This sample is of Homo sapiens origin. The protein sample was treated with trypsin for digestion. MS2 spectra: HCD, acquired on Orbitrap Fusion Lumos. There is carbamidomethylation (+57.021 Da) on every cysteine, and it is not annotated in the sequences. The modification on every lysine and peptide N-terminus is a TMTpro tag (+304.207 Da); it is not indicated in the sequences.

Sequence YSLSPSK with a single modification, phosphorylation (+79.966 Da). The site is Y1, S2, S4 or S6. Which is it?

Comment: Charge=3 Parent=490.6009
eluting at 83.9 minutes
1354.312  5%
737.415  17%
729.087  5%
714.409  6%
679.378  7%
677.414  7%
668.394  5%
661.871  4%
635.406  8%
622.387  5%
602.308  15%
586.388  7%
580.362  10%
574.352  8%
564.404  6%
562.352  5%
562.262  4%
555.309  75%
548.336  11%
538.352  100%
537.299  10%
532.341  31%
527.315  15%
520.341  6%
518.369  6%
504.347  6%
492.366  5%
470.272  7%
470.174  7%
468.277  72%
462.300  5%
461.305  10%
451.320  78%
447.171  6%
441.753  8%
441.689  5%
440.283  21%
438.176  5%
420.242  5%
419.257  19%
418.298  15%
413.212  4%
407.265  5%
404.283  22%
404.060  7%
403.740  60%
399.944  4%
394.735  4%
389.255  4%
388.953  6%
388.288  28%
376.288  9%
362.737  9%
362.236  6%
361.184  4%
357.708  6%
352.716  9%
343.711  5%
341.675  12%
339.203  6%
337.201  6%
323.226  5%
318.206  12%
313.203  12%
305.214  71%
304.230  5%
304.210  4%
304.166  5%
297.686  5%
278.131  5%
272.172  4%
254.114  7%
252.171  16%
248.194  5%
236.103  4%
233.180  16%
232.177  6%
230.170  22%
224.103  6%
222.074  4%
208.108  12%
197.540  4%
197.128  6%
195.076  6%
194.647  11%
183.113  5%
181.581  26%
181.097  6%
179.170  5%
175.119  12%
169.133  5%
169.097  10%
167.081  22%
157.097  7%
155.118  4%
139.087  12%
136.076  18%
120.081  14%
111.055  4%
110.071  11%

On the basis of b2 at 555.309 and b3 at 668.394, the site that fits is S4, not S2. The observation of y3²⁺ at 318.206, y2 at 538.352 and y3 at 635.406 is consistent with S4 and inconsistent with S6. When tested against b1 at 468.277, b2 at 555.309 and b3 at 668.394, the placement at S4 holds and the placement at Y1 does not. The modification lies on S4, hence YSLS[+79.9663]PSK.

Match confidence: 99%
Fragment ions:
  136.076 Y immonium
  305.214 cleaved tag
  318.206 y3²⁺
  352.716 y4-H3PO4²⁺
  440.283 a1
  451.320 y1
  468.277 b1
  520.341 y2-H2O
  527.315 a2
  537.299 b2-H2O
  538.352 y2
  555.309 b2
  635.406 y3
  668.394 b3
  737.415 b4-H3PO4